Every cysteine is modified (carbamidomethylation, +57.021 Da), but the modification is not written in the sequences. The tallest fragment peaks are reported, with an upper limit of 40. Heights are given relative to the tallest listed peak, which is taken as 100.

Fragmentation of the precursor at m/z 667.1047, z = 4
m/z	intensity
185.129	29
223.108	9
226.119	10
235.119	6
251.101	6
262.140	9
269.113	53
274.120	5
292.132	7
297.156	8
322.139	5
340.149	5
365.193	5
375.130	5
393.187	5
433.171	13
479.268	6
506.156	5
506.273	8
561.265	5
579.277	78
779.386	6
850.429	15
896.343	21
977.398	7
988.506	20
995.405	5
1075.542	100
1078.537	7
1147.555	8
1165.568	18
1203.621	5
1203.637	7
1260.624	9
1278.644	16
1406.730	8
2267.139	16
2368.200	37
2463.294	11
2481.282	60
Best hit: AILTGPHPEFAGASLKPQASIPGYDK
Estimated confidence: probable, 90%
Mods: none
Formula: C122H189N31O36
Calculated mass: 2664.3912 Da
Error: -0.5 ppm
Cleavages seen: 10 of 25
Source protein: BPL/LPL catalytic domain-containing protein (SMACR_00725, A0A8S9A2F1)
Location: 224-249
Organism: Sordaria macrospora
Precursor neutral mass: 2664.390 Da
Assignments: b2 (185.129), int. PQ (226.119), int. PH (235.119), y2 (262.140), int. PQA (297.156), int. TGPH (393.187), int. PGYD (433.171), y5-H2O (561.265), y5 (579.277), y7 (779.386), y8 (850.429), y19²⁺ (988.506), y10 (1075.542), y11 (1203.637), y22 (2267.139), y23 (2368.200), y24 (2481.282)

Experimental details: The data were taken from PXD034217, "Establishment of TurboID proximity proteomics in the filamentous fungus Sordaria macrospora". Sample organism: Sordaria macrospora. Peptides were produced with trypsin as the protease. The spectra were recorded on Q Exactive HF. Peaks come from MaxQuant's processed lists, in which most multiply charged fragments are given as 1+.